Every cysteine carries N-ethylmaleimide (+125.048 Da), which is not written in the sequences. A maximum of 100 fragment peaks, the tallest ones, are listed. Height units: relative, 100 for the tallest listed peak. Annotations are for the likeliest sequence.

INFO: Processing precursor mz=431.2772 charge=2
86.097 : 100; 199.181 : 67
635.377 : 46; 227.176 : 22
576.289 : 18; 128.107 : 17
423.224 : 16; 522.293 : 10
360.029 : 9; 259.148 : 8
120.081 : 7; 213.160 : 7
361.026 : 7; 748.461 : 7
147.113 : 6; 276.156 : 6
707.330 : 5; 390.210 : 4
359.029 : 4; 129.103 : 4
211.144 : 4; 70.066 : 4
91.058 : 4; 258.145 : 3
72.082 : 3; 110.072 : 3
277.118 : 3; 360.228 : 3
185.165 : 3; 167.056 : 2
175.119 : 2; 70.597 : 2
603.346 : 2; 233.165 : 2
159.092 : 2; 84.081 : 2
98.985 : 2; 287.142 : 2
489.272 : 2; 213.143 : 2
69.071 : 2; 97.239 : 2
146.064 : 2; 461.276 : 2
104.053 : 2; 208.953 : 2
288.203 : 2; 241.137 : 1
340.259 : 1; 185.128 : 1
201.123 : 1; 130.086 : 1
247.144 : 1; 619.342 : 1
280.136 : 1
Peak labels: 72.082 [imm(V)], 84.081 [imm(K-NH3)], 86.097 [imm(L/I)], 120.081 [imm(F)], 129.103 [y1-H2O], 130.086 [y1-NH3], 147.113 [y1], 185.165 [internal LV-CO], 199.181 [a2], 213.160 [internal LV], 227.176 [b2], 247.144 [internal VF], 258.145 [y2-H2O], 276.156 [y2], 277.118 [internal FE], 340.259 [b3], 360.228 [internal LVF], 423.224 [y3], 489.272 [internal LVFE], 522.293 [y4], 635.377 [y5], 748.461 [y6]
First choice: LILVFEK [0.99]
Formula: C43H72N8O10 | Monoisotopic mass: 860.5371 Da | Error: +3.1 ppm | Backbone bonds with an ion: 6 of 6 | Protein's organism: Drosophila melanogaster | Precursor neutral mass: 860.540 Da

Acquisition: Species sampled: Drosophila melanogaster. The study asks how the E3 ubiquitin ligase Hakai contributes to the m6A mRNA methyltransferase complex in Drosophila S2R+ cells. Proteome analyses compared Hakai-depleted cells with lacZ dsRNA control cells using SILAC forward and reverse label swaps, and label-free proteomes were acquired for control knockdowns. Recorded for this sample: strain: S2R+; material: cells; silac mix: Hakai knockdown (heavy) vs lacZ control knockdown (light), forward. Cleavage enzyme: trypsin. The spectra come from Q Exactive Plus, and fragmentation was by HCD.